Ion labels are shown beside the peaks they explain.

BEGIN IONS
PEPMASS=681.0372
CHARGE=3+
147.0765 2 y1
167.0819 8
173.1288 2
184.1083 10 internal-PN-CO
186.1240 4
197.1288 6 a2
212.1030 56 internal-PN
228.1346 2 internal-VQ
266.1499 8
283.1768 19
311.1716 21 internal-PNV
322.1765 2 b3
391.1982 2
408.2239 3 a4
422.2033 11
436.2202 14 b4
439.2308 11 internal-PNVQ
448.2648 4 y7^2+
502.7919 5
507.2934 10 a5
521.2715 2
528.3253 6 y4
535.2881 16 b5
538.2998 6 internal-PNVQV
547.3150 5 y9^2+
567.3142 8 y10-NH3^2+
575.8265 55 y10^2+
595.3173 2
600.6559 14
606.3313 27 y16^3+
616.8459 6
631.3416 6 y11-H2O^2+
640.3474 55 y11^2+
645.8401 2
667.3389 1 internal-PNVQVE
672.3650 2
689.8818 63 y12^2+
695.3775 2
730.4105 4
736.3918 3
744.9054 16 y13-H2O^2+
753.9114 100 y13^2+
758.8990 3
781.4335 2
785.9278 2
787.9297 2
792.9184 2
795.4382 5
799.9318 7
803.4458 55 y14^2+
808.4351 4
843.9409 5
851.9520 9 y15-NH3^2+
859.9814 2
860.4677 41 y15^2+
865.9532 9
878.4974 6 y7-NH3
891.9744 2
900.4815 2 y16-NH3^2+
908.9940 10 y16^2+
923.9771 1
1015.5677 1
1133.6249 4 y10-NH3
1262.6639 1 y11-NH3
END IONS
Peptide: [Gln->pyro-Glu]-QLPNVQVEGPTPNRPRKQ
Probability: 0.99
Competing matches: -
Formula: C88H145N29O27 | Theoretical neutral mass: 2040.0865 Da | Share of listed intensity explained: 82% | Backbone bonds with an ion: 11 of 17 | Organism: Mus musculus | Order taken from the database: Q1-L2, P10-T11, P12-R14, P15-K17

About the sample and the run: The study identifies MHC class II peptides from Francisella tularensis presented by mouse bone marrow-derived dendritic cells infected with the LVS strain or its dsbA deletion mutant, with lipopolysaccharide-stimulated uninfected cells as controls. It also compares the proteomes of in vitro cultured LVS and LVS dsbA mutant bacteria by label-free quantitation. Protease: none. Data were collected on Q Exactive.